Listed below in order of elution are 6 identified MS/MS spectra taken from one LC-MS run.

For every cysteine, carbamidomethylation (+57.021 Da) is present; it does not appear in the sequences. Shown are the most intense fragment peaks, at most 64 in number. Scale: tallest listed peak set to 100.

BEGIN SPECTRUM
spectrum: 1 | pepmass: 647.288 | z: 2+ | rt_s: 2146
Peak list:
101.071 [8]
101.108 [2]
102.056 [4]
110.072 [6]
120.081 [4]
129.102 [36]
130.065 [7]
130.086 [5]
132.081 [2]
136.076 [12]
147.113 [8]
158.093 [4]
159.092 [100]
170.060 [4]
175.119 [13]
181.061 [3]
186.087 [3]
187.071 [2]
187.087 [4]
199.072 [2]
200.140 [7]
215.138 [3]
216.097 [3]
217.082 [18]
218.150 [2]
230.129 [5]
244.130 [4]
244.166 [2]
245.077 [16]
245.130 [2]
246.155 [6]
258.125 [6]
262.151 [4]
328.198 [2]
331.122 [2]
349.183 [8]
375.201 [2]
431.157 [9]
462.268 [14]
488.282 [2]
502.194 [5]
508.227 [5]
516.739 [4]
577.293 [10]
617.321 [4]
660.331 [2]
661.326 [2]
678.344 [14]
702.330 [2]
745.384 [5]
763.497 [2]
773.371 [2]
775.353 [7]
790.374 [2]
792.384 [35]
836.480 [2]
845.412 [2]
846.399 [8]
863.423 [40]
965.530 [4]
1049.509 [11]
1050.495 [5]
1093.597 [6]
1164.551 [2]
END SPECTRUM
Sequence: DEWANTDLSSR
Certainty: 99%
Bonds covered: 9 of 10
Neutral mass: 1292.561 Da
Marked peaks: 175.119 (y1), 262.151 (y2), 349.183 (y3), 462.268 (y4), 577.293 (y5), 678.344 (y6), 792.384 (y7), 863.423 (y8), 1049.509 (y9), 245.077 (b2), 431.157 (b3), 502.194 (b4), 158.093 (y1-NH3), 660.331 (y6-H2O), 775.353 (y7-NH3), 845.412 (y8-H2O), 846.399 (y8-NH3), 516.739 (y9-NH3^2), 217.082 (a2), 186.087 (internal AN), 216.097 (internal NT), 230.129 (internal WA-CO), 258.125 (internal WA), 331.122 (internal NTD), 102.056 (imm(E)), 159.092 (imm(W))

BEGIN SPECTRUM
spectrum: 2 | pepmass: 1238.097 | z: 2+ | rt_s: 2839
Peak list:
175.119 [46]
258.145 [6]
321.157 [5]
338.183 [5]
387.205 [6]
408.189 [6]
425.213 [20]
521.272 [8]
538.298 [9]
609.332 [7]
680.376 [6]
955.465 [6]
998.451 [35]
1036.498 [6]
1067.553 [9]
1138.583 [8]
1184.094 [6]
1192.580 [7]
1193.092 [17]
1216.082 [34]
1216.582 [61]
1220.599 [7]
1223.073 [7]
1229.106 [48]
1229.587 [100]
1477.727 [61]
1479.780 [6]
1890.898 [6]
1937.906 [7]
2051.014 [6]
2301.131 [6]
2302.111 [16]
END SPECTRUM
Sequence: AVSFYGGCRPQNAGTTQAALSYR
Certainty: 90%
Bonds covered: 10 of 22
Neutral mass: 2474.179 Da
Marked peaks: 175.119 (y1), 338.183 (y2), 425.213 (y3), 538.298 (y4), 609.332 (y5), 680.376 (y6), 1067.553 (y10), 1138.583 (y11), 1477.727 (y14), 258.145 (b3), 998.451 (b9), 1937.906 (b19), 321.157 (y2-NH3), 408.189 (y3-NH3), 521.272 (y4-NH3), 1890.898 (y18-NH3), 387.205 (b4-H2O), 1229.106 (parent-H2O^2), 1229.587 (parent-NH3^2)

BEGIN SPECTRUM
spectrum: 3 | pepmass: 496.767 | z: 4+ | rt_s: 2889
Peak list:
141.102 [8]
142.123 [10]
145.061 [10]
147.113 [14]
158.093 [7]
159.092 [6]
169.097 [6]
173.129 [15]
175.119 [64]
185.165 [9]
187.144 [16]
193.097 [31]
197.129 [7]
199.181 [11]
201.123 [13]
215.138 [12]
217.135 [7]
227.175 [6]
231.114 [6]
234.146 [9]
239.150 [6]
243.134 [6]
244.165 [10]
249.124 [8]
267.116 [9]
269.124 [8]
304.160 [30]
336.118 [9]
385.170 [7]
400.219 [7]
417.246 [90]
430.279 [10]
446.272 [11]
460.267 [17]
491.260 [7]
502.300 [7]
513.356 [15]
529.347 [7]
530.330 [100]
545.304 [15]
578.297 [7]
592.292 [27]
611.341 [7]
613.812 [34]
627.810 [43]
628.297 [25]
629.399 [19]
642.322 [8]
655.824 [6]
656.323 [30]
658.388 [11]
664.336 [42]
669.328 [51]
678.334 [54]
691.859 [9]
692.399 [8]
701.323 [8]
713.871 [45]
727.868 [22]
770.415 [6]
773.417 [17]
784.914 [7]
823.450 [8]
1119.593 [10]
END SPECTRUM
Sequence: HRETWRPYGATVLLER
Certainty: 90%
Bonds covered: 7 of 15
Neutral mass: 1983.039 Da
Marked peaks: 175.119 (y1), 304.160 (y2), 417.246 (y3), 530.330 (y4), 629.399 (y5), 592.292 (b9^2), 627.810 (b10^2), 678.334 (b11^2), 727.868 (b12^2), 158.093 (y1-NH3), 400.219 (y3-NH3), 669.328 (b11-H2O^2), 173.129 (internal TV-CO), 199.181 (internal LL-CO), 201.123 (internal TV), 215.138 (internal LE-CO), 227.175 (internal LL), 243.134 (internal LE), 159.092 (imm(W))

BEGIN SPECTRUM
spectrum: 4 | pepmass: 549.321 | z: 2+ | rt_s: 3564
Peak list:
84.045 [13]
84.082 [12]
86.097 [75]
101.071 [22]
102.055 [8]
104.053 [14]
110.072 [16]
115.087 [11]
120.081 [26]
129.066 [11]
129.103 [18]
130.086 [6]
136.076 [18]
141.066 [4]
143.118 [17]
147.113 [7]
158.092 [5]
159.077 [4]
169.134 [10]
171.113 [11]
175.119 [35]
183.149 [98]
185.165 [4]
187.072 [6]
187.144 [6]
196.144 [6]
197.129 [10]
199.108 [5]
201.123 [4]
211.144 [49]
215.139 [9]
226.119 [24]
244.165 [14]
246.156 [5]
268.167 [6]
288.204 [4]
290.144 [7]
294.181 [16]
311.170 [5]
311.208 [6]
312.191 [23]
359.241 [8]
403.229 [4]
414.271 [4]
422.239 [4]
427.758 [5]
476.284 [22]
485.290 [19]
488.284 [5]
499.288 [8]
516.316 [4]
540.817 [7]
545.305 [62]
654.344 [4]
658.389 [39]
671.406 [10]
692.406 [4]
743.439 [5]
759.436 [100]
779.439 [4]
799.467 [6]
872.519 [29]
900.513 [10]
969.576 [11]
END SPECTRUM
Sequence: GAPLTLGELAR
Certainty: 99%
Bonds covered: 9 of 10
Neutral mass: 1096.627 Da
Marked peaks: 175.119 (y1), 246.156 (y2), 359.241 (y3), 488.284 (y4), 545.305 (y5), 658.389 (y6), 759.436 (y7), 872.519 (y8), 969.576 (y9), 485.290 (y9^2), 129.066 (b2), 226.119 (b3), 158.092 (y1-NH3), 427.758 (y8-H2O^2), 476.284 (y9-H2O^2), 422.239 (b5-H2O), 101.071 (a2), 143.118 (internal LG-CO), 159.077 (internal GE-CO), 171.113 (internal LG), 183.149 (internal PL-CO), 187.072 (internal GE), 187.144 (internal LT-CO), 197.129 (internal LT-H2O), 211.144 (internal PL), 215.139 (internal LT), 294.181 (internal PLT-H2O), 312.191 (internal PLT), 84.045 (imm(E-H2O)), 86.097 (imm(L/I)), 102.055 (imm(E))

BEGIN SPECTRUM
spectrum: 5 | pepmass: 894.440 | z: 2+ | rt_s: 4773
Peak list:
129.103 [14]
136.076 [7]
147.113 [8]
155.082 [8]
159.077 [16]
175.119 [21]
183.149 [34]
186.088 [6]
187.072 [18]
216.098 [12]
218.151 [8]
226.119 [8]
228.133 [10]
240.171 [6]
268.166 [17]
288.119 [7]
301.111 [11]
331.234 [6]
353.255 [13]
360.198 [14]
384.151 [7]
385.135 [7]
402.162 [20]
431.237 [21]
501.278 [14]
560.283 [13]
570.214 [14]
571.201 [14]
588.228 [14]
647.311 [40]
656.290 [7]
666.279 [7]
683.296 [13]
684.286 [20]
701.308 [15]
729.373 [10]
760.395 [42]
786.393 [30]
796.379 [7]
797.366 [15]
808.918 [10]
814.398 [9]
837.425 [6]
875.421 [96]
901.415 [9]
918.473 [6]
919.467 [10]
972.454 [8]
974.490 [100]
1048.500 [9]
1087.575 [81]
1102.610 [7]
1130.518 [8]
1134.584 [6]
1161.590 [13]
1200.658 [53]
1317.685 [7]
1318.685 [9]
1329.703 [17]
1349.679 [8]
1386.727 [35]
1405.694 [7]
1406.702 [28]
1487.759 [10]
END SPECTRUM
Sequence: DANTGELLVDLSEAGQR
Certainty: 99%
Bonds covered: 14 of 16
Neutral mass: 1786.865 Da
Marked peaks: 175.119 (y1), 360.198 (y3), 431.237 (y4), 560.283 (y5), 647.311 (y6), 760.395 (y7), 875.421 (y8), 974.490 (y9), 1087.575 (y10), 1200.658 (y11), 1329.703 (y12), 1386.727 (y13), 1487.759 (y14), 187.072 (b2), 301.111 (b3), 402.162 (b4), 588.228 (b6), 701.308 (b7), 814.398 (b8), 384.151 (b4-H2O), 385.135 (b4-NH3), 570.214 (b6-H2O), 571.201 (b6-NH3), 683.296 (b7-H2O), 684.286 (b7-NH3), 796.379 (b8-H2O), 797.366 (b8-NH3), 159.077 (a2), 186.088 (internal AN), 216.098 (internal NT), 288.119 (internal TGE)

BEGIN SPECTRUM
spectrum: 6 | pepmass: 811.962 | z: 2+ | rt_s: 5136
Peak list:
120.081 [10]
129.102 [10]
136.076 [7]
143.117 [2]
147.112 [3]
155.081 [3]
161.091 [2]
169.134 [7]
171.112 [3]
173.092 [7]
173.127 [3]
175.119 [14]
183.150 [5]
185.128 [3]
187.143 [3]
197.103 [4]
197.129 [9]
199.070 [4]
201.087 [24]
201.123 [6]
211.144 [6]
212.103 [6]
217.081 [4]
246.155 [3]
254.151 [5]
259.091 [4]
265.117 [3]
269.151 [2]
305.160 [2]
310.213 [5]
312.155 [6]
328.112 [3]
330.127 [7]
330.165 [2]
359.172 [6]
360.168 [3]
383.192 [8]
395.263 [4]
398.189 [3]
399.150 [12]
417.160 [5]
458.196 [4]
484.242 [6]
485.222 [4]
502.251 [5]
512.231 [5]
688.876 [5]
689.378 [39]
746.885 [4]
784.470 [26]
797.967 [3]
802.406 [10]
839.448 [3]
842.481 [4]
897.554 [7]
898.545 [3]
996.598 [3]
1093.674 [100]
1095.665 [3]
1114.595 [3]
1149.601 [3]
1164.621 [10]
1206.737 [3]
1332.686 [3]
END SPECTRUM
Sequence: AEESLPVLPLAVTGAR
Certainty: 99%
Bonds covered: 8 of 15
Neutral mass: 1621.909 Da
Marked peaks: 175.119 (y1), 246.155 (y2), 784.470 (y8), 897.554 (y9), 1093.674 (y11), 1206.737 (y12), 201.087 (b2), 330.127 (b3), 417.160 (b4), 839.448 (b8), 399.150 (b4-H2O), 512.231 (b5-H2O), 173.092 (a2), 143.117 (internal AV-CO), 169.134 (internal PV-CO), 171.112 (internal AV), 173.127 (internal SL-CO), 183.150 (internal LP-CO), 185.128 (internal LA), 197.129 (internal PV), 199.070 (internal ES-H2O), 201.123 (internal SL), 211.144 (internal LP), 217.081 (internal ES), 259.091 (internal EE), 310.213 (internal LPV), 312.155 (internal ESL-H2O), 330.165 (internal ESL), 395.263 (internal LPLA)

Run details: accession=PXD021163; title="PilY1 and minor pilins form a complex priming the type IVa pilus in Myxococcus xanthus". The sample derives from Myxococcus xanthus DK 1622. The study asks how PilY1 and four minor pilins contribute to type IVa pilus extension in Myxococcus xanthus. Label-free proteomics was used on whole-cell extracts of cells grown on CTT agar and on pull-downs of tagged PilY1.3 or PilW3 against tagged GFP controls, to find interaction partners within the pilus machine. Sample details: strain: DK1622 derivative. Protein cleavage by trypsin. Instrument used: Q Exactive.